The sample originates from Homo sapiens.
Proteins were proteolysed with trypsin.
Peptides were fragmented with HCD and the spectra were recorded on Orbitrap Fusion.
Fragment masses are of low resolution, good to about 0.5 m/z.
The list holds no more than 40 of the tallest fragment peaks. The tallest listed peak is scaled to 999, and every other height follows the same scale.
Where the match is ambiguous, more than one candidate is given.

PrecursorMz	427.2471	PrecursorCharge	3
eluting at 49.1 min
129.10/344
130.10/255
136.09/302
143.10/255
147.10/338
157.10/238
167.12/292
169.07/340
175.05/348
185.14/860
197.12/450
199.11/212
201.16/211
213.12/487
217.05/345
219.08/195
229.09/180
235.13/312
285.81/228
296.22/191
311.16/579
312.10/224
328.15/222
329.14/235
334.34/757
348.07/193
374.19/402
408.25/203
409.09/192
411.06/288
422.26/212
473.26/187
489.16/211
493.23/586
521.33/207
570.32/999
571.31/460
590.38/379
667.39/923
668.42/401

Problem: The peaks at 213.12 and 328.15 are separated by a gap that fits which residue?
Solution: The gap is 115.03, which matches aspartate (D), residue mass 115.03.

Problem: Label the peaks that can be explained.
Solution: 147.10 y1+ +K | 374.19 y3+ +NL | 473.26 y4+ +V | 570.32 y5+ +P | 285.81 y5++ | 667.39 y6+ +P | 334.34 y6++ | 213.12 b2+ +VL | 328.15 b3+ +D | 129.10 y1-H2O+ | 185.14 a2+ | 571.31 y5+ M+1 | 668.42 y6+ M+1

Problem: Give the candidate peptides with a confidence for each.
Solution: VLDTPSPPVNLK
Chance of being right: 99%
Other candidates: none in contention

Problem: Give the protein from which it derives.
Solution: Titin (TTN, Q8WZ42), residues 23957 to 23968.

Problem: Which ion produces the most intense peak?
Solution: m/z 570.32 corresponds to y5+, i.e. the last 5 residues (PVNLK), charge 1+.

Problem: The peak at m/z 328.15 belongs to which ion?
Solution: m/z 328.15 is due to b3+, that is, the first 3 residues (VLD), charge 1+.

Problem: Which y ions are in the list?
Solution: y1, y3, y4, y5 and y6.